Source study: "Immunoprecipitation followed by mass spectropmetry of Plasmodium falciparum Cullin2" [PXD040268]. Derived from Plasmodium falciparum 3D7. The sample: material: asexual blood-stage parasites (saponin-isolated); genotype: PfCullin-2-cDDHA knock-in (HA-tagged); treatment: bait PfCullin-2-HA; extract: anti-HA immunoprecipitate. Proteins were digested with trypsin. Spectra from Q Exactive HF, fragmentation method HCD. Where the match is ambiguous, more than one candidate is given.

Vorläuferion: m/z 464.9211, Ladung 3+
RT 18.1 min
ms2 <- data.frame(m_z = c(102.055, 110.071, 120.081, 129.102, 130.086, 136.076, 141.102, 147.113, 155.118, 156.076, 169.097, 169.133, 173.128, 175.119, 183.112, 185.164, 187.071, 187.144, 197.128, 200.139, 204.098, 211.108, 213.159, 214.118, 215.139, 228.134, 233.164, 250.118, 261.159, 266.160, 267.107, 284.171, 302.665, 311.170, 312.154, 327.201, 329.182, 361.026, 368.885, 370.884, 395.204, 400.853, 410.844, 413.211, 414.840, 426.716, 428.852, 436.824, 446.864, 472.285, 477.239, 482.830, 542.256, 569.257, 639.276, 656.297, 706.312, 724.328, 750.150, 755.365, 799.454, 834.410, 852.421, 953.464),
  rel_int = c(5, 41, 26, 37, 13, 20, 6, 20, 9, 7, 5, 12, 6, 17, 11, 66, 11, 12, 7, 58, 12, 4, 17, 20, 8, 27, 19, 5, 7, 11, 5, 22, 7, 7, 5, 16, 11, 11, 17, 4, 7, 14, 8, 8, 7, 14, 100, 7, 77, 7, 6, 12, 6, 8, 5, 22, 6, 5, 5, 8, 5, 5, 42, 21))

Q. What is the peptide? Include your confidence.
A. {"IVNITPVNEEHK": "confident"}

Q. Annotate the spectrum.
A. 102.055 = E immonium, 110.071 = H immonium, 129.102 = y1-H2O, 130.086 = y1-NH3, 147.113 = y1, 185.164 = a2, 213.159 = b2, 266.160 = y2-H2O, 284.171 = y2, 311.170 = PVN internal, 327.201 = b3, 329.182 = NIT internal, 395.204 = y3-H2O, 413.211 = y3, 426.716 = y7 2+, 477.239 = y8 2+, 542.256 = y4, 569.257 = PVNEE internal, 639.276 = y5-NH3, 656.297 = y5, 706.312 = PVNEEH internal, 755.365 = y6, 834.410 = y7-H2O, 852.421 = y7, 953.464 = y8